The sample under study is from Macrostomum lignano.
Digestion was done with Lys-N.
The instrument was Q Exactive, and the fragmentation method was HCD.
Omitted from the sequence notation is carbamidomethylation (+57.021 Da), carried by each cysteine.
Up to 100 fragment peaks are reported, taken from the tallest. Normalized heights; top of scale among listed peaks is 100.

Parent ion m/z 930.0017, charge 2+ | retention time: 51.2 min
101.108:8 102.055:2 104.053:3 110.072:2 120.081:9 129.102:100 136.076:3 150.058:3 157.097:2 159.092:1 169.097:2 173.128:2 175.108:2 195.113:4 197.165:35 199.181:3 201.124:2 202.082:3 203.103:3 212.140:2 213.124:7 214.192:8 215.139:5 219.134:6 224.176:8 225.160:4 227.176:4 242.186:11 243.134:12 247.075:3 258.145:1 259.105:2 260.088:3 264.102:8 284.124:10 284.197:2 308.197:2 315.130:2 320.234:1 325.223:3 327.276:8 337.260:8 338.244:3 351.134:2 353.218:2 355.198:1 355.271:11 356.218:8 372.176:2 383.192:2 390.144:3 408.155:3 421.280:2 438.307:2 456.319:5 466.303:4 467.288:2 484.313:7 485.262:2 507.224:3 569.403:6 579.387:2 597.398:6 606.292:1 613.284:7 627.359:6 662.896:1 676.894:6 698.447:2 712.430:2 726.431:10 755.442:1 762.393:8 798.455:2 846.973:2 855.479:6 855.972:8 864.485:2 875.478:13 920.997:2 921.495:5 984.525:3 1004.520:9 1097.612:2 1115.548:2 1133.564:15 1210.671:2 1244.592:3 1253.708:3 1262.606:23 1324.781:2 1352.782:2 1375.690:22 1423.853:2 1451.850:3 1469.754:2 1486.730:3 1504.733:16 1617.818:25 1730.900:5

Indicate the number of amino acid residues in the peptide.
Length: 16 residues.

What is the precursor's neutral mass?
With 1.00728 as the proton mass, (m/z − 1.00728) × 2 = 1857.989 Da.

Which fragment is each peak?
ion	m/z
y1 +M	150.06
y2 +N	264.10
y3 +S	351.13
y4 +G	408.16
y5 +V	507.22
y6 +V	606.29
y7 +R	762.39
y8 +L	875.48
y9 +E	1004.52
y10 +E	1133.56
y11 +E	1262.61
y12 +L	1375.69
y13 +E	1504.73
y14 +L	1617.82
y15 +I	1730.90
b2 +KI	242.19
b3 +L	355.27
b4 +E	484.31
b5 +L	597.40
b7 +EE	855.48
b8 +E	984.53
b9 +L	1097.61
b10 +R	1253.71
b10^2	627.36
b11 +V	1352.78
b11^2	676.89
b12 +V	1451.85
b14^2 +GS	798.46
y2-17	247.08
y4-18	390.14
y10-18	1115.55
y11-18	1244.59
y13-18	1486.73
b2-18	224.18
b2-17	225.16
b3-18	337.26
b3-17	338.24
b4-18	466.30
b4-17	467.29
b5-18	579.39
a1	101.11
a2	214.19
a3	327.28
a4	456.32
a5	569.40
a11	1324.78
a12	1423.85
precursor-18^2	921.00
precursor-17^2	921.50
internal VG-28	129.10
internal VG	157.10
internal IL-28	199.18
internal SN	202.08
internal LE-28	215.14
internal IL	227.18
internal LE	243.13
internal GSN	259.11
internal ILE	356.22
internal ELE	372.18
internal LELE	485.26
imm E	102.06
imm M	104.05

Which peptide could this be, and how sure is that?
KILELEEELRVVGSNM, 0.99

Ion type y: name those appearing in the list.
y1, y2, y3, y4, y5, y6, y7, y8, y9, y10, y11, y12, y13, y14 and y15.

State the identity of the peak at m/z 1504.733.
m/z 1504.733: y13, the last 13 residues (ELEEELRVVGSNM), charge 1+.

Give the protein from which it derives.
WD_REPEATS_REGION domain-containing protein (A0A1I8I8G6), residues 1328 to 1343; number of other genes with the same peptide: 10.

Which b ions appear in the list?
b2, b3, b4, b5, b7, b8, b9, b10, b11, b12 and b14.